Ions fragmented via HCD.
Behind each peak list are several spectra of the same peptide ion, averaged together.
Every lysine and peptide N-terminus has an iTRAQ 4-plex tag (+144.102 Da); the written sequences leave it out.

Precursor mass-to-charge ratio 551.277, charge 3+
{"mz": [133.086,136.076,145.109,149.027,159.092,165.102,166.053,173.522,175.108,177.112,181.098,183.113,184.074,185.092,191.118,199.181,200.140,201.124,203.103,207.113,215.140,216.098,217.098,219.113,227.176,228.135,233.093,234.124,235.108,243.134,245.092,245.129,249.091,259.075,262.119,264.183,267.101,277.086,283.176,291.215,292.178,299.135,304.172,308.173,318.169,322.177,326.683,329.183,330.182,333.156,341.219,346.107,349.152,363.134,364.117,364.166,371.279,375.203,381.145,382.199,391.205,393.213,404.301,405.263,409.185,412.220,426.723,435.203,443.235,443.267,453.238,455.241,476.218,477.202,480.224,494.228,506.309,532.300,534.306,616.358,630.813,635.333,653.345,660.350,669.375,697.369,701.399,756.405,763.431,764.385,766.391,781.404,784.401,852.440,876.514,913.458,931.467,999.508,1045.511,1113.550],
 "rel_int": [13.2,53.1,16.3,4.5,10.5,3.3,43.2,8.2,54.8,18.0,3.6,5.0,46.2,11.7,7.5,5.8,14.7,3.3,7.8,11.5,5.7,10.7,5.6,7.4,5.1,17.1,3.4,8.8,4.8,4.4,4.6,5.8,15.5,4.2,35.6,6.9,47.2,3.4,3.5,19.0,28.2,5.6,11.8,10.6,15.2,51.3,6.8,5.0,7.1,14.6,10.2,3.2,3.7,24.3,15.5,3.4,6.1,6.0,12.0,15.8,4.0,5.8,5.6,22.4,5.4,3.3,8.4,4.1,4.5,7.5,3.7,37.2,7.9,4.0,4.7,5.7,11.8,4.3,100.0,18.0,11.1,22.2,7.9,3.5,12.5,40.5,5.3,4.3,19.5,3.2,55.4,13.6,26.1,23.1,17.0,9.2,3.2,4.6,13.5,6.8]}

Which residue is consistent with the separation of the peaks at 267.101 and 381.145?
Gap: 114.044 | Match: asparagine (N) | Residue mass: 114.043

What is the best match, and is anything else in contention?
FLEYSFNLLNTM[Oxidation] - very strong

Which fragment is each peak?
{"166.053": "y1", "267.101": "y2", "381.145": "y3", "494.228": "y4", "292.178": "b1", "405.263": "b2", "534.306": "b3", "697.369": "b4", "784.401": "b5", "931.467": "b6", "1045.511": "b7", "203.103": "y2-CH4SO", "249.091": "y2-H2O", "363.134": "y3-H2O", "364.117": "y3-NH3", "476.218": "y4-H2O", "477.202": "y4-NH3", "766.391": "b5-H2O", "913.458": "b6-H2O", "264.183": "a1", "506.309": "a3", "669.375": "a4", "756.405": "a5", "329.183": "internal LNT", "341.219": "internal NLL", "349.152": "internal SFN", "375.203": "internal FNL", "136.076": "imm(Y)", "145.109": "tag ion"}

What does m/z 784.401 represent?
m/z 784.401, ion b5, the first 5 residues (FLEYS), charge 1+.

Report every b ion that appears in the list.
b1, b2, b3, b4, b5, b6 and b7.

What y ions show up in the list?
y1, y2, y3 and y4.